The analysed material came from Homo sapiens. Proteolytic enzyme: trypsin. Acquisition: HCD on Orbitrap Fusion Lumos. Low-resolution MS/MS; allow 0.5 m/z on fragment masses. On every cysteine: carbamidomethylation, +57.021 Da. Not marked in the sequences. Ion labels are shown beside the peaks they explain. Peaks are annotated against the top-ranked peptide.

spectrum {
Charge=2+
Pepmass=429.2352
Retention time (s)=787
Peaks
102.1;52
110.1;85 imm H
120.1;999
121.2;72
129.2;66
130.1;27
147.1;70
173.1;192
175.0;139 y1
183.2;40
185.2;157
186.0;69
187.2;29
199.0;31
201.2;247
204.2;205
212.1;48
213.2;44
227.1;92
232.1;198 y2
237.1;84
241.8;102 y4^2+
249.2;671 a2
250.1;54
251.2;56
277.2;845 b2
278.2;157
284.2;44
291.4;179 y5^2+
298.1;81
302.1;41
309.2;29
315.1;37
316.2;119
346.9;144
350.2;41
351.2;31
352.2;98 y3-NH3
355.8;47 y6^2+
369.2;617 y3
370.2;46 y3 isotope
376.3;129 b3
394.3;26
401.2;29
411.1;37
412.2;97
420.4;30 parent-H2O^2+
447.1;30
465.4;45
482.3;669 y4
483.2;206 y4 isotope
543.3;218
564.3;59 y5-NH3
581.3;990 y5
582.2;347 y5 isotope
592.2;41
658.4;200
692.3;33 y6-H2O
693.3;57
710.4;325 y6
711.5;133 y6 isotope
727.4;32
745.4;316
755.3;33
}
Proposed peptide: FEVLHGR (prob. 0.99)
Formula: C39H60N12O10
Calculated monoisotopic mass: 856.4555 Da
Precursor mass error: +0.4 ppm
Share of listed intensity explained: 57%
From protein: Titin (TTN, Q8WZ42)
Taxon: Homo sapiens
Neutral mass: 856.456 Da
Residues whose order the peaks leave open: none